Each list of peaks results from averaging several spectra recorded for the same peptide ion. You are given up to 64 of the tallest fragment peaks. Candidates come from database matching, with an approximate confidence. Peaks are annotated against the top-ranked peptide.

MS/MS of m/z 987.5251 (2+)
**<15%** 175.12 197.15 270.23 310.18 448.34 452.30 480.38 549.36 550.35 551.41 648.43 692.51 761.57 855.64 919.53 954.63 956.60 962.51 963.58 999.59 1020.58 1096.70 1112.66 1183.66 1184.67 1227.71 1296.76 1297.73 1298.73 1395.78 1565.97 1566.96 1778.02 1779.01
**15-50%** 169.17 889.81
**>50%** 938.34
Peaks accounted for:
ion	m/z
y5	549.36
y6	648.43
y7	761.57
y9	919.53
y10	1020.58
y11	1183.66
y12	1296.76
y13	1395.78
y15	1565.97
y17	1778.02
y17²⁺	889.81
y18²⁺	938.34
b2	197.15
b9	954.63
b11	1112.66
a2	169.17
a6	551.41
y5 iso1	550.35
y11 iso1	1184.67
y12 iso1	1297.73
y15 iso1	1566.96
y17 iso1	1779.01
ID: VPPN[+0.9840]GLVLYTGTIVTEDGK (0.99)
Molecular formula: C89H144N20O30
Calculated mass: 1973.0357 Da
Bonds covered: 12 of 18

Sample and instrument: Organism: Zea mays. Fragmentation method: HCD. The fragment scans are low resolution (about ±0.5 m/z).